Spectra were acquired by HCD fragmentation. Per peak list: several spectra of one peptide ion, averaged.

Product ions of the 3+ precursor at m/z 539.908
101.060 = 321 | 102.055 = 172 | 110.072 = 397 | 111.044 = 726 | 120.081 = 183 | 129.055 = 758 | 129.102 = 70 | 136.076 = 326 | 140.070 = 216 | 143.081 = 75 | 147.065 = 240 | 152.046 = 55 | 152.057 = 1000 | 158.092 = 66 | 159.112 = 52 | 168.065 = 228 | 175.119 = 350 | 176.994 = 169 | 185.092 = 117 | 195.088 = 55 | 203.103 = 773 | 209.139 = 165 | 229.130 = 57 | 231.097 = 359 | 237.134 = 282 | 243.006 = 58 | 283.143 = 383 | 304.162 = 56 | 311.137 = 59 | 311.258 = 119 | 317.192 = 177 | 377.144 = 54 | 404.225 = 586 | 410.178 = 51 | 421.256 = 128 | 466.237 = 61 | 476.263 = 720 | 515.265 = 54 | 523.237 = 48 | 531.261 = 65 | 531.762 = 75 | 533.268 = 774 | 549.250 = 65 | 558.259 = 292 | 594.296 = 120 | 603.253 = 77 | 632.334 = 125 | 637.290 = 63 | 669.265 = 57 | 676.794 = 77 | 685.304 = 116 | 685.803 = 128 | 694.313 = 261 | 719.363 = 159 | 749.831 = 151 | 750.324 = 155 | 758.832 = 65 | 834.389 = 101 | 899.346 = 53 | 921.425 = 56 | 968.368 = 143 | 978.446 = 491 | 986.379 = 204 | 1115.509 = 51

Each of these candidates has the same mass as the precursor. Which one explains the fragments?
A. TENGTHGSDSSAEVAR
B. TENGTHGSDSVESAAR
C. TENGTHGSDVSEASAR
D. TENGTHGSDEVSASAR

B = TENGTHGSDSVESAAR.

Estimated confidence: 0.99
Fragment assignments:
- 533.268: y(5)
- 203.103: a(2)
- 404.225: y(4)
- 978.446: y(10)
- 110.072: immonium H
- 231.097: b(2)
- 175.119: y(1)
- 558.259: y(11)^2
- 694.313: y(14)^2
- 986.379: b(10)
- 317.192: y(3)
- 102.055: immonium E
- 719.363: y(7)
- 750.324: y(15)-NH3^2
- 749.831: y(15)-H2O^2
- 968.368: b(10)-H2O
- 685.803: y(14)-NH3^2
- 632.334: y(6)
- 685.304: y(14)-H2O^2
- 834.389: y(8)
- 143.081: internal AA
- 158.092: y(1)-NH3
- 549.250: y(11)-H2O^2
- 758.832: y(15)^2
- 637.290: y(13)^2
- 229.130: y(2)-NH3
- 921.425: y(9)
- 195.088: internal HG
- 899.346: b(9)
- 1115.509: y(11)
- 410.178: internal NGTH